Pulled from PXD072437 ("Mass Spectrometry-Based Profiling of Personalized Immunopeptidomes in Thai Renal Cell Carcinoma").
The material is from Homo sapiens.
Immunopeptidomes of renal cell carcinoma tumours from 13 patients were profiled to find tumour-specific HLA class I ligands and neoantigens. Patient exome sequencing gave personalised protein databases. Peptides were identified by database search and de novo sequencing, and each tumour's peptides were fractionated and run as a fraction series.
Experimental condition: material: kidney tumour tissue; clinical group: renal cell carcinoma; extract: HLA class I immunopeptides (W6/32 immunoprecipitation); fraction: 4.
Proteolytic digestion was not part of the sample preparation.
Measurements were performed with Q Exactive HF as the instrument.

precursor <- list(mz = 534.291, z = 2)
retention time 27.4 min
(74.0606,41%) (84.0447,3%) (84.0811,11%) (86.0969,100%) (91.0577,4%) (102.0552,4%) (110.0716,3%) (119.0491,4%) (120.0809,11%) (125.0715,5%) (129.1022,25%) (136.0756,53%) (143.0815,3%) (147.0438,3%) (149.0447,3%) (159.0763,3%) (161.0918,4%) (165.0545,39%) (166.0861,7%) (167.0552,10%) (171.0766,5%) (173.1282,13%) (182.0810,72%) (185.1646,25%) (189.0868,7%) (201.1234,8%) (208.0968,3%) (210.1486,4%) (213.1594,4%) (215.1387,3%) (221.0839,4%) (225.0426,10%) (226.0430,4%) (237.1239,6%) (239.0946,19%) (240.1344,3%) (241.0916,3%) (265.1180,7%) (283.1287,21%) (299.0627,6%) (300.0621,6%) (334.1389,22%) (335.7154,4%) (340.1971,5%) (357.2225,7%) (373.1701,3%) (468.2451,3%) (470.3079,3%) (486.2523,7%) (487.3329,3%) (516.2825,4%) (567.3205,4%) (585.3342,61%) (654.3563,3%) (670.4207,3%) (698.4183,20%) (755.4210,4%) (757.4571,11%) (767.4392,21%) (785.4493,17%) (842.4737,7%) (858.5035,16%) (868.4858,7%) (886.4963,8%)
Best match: SLRIDLSTY (99%)
Calculated monoisotopic mass: 1066.5659 Da | Share of listed intensity explained: 63% | Bond coverage: 7 of 8 | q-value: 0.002 | Protein: Protein unc-13 homolog B (UNC13B, O14795) | Order not fixed by the main ion series: S1-L2
Assigned peaks:
imm(T)	74.0606
imm(L/I)	86.0969
imm(Y)	136.0756
int. ST-CO	161.0918
int. ST-H2O	171.0766
a2	173.1282
y1	182.0810
int. ST	189.0868
b2	201.1234
y2-H2O	265.1180
y2	283.1287
b3-NH3	340.1971
b3	357.2225
b4	470.3079
b5-H2O	567.3205
b5	585.3342
a6	670.4207
b6	698.4183
a7	757.4571
b7-H2O	767.4392
b7	785.4493
a8	858.5035
b8-H2O	868.4858
b8	886.4963